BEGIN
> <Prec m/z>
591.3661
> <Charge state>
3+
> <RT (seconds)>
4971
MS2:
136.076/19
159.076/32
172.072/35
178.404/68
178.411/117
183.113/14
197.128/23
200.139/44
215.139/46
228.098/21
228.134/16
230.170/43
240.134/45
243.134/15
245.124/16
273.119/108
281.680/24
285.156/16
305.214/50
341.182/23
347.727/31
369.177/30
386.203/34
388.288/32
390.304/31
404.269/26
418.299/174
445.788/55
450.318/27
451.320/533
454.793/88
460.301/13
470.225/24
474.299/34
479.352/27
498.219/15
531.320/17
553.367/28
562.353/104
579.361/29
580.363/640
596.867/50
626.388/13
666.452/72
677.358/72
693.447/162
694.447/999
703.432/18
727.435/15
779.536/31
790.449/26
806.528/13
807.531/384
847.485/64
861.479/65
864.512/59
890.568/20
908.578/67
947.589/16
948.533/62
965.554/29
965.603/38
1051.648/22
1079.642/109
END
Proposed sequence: (+304.21)-LYLITGNLEK(+304.21)
Certainty: secure
Mods: a TMTpro tag on the N-terminus and a TMTpro tag on K10 | Calculated mass: 1771.0741 Da | Matched intensity: 79% | Cleavages seen: 8 of 9 | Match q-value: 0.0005 | Protein: Coatomer subunit alpha (COPA, P53621) | Position in protein: 706-715 | Species: Homo sapiens | Measured neutral mass: 1771.076 Da | Termini: one end was not made by the enzyme | Order not shown by the fragments: Y2-L3
Ions assigned: immonium Y = 136.076 | internal TG = 159.076 | internal GN = 172.072 | internal IT-H2O = 197.128 | internal NL-CO = 200.139 | internal IT = 215.139 | internal NL = 228.134 | internal LE = 243.134 | internal TGN = 273.119 | y2-H2O++ = 281.680 | internal GNL = 285.156 | whole tag = 305.214 | internal ITGN = 386.203 | a1+ = 390.304 | b1+ = 418.299 | y1+ = 451.320 | a2+ = 553.367 | y2-H2O+ = 562.353 | y2+ = 580.363 | a3+ = 666.452 | y3+ = 693.447 | b3+ = 694.447 | a4+ = 779.536 | b4+ = 807.531 | y5-NH3+ = 847.485 | y5+ = 864.512 | b5-H2O+ = 890.568 | b5+ = 908.578 | b6-H2O+ = 947.589 | y6-NH3+ = 948.533 | y6+ = 965.554 | b6+ = 965.603 | a7+ = 1051.648 | b7+ = 1079.642

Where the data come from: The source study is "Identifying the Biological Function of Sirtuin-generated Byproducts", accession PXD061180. Taxon: Homo sapiens. Sample details: strain: HCT116; material: cell lysate; extract: soluble fraction after 48-58 °C heat gradient; multiplexed treatments: water control, O-acetyl-ADP-ribose, ADP-ribose, nicotinamide, NAD, AMP (1 mM each). Proteins were cut into peptides with trypsin. Instrument = Orbitrap Fusion Lumos; fragmentation = HCD.